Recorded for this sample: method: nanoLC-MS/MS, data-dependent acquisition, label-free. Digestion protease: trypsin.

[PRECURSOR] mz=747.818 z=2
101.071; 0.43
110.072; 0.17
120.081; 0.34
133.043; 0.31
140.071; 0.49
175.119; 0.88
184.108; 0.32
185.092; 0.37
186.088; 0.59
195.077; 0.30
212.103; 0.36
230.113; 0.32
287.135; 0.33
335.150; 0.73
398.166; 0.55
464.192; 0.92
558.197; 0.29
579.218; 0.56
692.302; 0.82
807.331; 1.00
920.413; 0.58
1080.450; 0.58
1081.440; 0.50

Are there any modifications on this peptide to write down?
Yes (carbamidomethylation on C5 and carbamidomethylation on C11).

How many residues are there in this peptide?
12 residues long.

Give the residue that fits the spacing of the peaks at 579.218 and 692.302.
Gap 113.084: leucine or isoleucine (L/I), residue mass 113.084.

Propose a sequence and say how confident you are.
QTGQC(cam)LDIDEC(cam)R (near certain, 99%)

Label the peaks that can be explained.
175.12	y1
335.15	y2
464.19	y3
579.22	y4
692.30	y5
807.33	y6
920.41	y7
1080.45	y8
230.11	b2
287.14	b3
212.10	b2-18
398.17	b4-17
558.20	b5-17
101.07	a1
186.09	int(GQ)
133.04	imm C(cam)

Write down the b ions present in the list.
b2 and b3.

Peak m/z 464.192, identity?
Identity of m/z 464.192: y3 - the last 3 residues (ECR), charge 1+.